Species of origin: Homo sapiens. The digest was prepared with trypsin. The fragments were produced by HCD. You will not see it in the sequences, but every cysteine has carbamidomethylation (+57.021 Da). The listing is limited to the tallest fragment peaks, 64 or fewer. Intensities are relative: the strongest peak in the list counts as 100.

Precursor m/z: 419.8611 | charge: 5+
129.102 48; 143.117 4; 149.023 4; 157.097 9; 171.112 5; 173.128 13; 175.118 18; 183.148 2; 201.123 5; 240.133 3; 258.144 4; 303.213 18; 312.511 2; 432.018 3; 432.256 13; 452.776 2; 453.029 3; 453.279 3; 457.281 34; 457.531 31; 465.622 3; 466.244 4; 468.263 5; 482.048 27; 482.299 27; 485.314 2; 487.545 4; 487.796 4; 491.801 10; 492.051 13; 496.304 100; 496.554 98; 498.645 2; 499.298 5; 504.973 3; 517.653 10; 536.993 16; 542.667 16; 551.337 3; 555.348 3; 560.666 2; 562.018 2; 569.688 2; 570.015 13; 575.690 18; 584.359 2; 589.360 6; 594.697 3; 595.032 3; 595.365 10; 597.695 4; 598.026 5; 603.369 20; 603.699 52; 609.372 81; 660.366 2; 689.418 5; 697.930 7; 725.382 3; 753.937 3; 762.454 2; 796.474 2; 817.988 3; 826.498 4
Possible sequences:
- LGVTVLSRILARRLDEKR 0.99
Mods: none; Calculated mass: 2094.2749 Da; Error: -2.8 ppm; Share of listed intensity explained: 22%; Taxon: Homo sapiens; Measured neutral mass: 2094.269 Da; Stretches of unproven order: L1-G2, S7-R13, L14-D15
Peak labels:
143.117  a2
171.112  b2
175.118  y1
240.133  internal GVT-H2O
258.144  internal GVT
303.213  y2
432.256  y3
504.973  y12 3+
542.667  y13 3+
555.348  b15 3+
575.690  y14 3+
609.372  y15 3+
660.366  y5